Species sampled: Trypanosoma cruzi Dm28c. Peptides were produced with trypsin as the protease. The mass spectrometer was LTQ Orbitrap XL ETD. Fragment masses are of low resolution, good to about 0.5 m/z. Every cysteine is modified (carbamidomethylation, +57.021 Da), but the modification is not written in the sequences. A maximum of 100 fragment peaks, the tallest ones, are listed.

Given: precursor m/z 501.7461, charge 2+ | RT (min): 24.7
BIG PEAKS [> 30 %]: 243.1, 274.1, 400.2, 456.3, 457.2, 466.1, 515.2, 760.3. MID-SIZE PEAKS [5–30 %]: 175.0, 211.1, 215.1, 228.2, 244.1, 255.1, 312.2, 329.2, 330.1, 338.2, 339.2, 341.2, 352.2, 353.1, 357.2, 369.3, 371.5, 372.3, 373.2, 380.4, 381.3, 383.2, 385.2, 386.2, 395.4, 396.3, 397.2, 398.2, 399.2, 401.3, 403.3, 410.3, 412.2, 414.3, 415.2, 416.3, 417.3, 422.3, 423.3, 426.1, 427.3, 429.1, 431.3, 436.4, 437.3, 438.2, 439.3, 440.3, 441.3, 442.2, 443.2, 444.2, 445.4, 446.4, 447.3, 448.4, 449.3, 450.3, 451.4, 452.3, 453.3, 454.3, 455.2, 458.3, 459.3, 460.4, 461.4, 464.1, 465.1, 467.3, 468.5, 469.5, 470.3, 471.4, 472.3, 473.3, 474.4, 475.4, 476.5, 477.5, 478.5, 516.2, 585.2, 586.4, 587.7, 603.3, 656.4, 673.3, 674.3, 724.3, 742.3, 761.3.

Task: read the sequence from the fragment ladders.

Precursor neutral mass is 1001.478 Da (m/z 501.7461, charge state 2+).

From the C-terminus, the y series, with water plus one proton (19.018) as its origin:
y1 175.0: +156.0 = R
y3 329.2: +154.2 = possibly G + P (order not shown)
y4 400.2: +71.0 = A
y5 515.2: +115.0 = D
y6 586.4: +71.2 = A
y7 673.3: +86.9 = S
y8 760.3: +87.0 = S
Whole peptide (MH+) minus the last y ion: 242.2 = possibly E + L/I, or K/Q + N (order not shown)

b series read N-terminus first; origin at a proton (1.007):
b2 243.1: +242.1 = possibly E + L/I, or K/Q + N (order not shown)
b3 330.1: +87.0 = S
b4 417.3: +87.2 = S
b(n) 603.3: +186.0 = possibly W, or A + D, or E + G, or S + V (order not shown)

So far the sequence reads <gap 242.1>SSADA<gap 154.2>R, with masses in place of the unread parts.

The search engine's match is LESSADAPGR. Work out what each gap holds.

- LE: calculated 242.127, observed 242.1
- PG: calculated 154.074, observed 154.2
Its calculated mass is 1001.478 Da, and the precursor gives 1001.478.

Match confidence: near certain
Fragment annotation:
m/z 175.0: y1
m/z 215.1: a2 or y2-NH3
m/z 243.1: b2
m/z 329.2: y3
m/z 330.1: b3
m/z 383.2: y4-NH3
m/z 399.2: b4-H2O
m/z 400.2: y4
m/z 401.3: y4 13C
m/z 417.3: b4
m/z 515.2: y5
m/z 516.2: y5 13C
m/z 585.2: b6-H2O
m/z 586.4: y6
m/z 603.3: b6
m/z 673.3: y7
m/z 742.3: y8-H2O
m/z 760.3: y8
m/z 761.3: y8 13C